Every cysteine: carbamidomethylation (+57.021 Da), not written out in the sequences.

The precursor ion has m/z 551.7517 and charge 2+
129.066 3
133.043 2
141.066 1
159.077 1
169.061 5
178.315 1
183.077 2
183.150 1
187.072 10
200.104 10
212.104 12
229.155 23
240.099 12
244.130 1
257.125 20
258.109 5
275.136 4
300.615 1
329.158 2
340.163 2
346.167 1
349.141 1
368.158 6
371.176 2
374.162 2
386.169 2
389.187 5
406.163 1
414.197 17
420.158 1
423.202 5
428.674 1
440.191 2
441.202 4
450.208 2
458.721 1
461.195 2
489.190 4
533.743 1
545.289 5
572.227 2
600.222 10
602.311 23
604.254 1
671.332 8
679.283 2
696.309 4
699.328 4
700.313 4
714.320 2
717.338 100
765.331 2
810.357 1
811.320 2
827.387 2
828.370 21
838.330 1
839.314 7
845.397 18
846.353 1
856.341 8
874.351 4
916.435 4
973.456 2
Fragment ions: {"229.155": "y2 +PL", "389.187": "y3 +C", "545.289": "y4 +R", "602.311": "y5 +G", "717.338": "y6 +N(+0.98)", "845.397": "y7 +Q", "423.202": "y7²⁺", "916.435": "y8 +A", "458.721": "y8²⁺", "973.456": "y9 +G", "187.072": "b2 +EG", "258.109": "b3 +A", "386.169": "b4 +Q", "714.320": "b7 +N(+0.98)GR", "874.351": "b8 +C", "371.176": "y3-H2O", "700.313": "y6-NH3", "828.370": "y7-NH3", "450.208": "y8-NH3²⁺", "169.061": "b2-H2O", "240.099": "b3-H2O", "368.158": "b4-H2O", "696.309": "b7-H2O", "856.341": "b8-H2O", "428.674": "b8-H2O²⁺", "159.077": "a2", "846.353": "a8", "129.066": "GA internal", "200.104": "AQ internal", "257.125": "GAQ internal", "329.158": "N(+0.98)GR internal", "374.162": "GRC internal", "414.197": "RCP internal", "489.190": "N(+0.98)GRC internal", "133.043": "immonium C(cam)"}
Candidate sequences:
* EGAQN(+0.98)GRCPL	99%
Precursor mass error: +1.4 ppm
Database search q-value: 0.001
Source protein: Polymeric immunoglobulin receptor (PIGR, P01833)
Location: 388-397
Protein's organism: Homo sapiens

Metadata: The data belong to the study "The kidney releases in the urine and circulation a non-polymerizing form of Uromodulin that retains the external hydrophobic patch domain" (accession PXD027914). The sample was taken from Homo sapiens. Experimental condition: method: Orbitrap Fusion Lumos, chymotrypsin digest, EThcD. The protein sample was treated with chymotrypsin for digestion. Fragmentation type: HCD.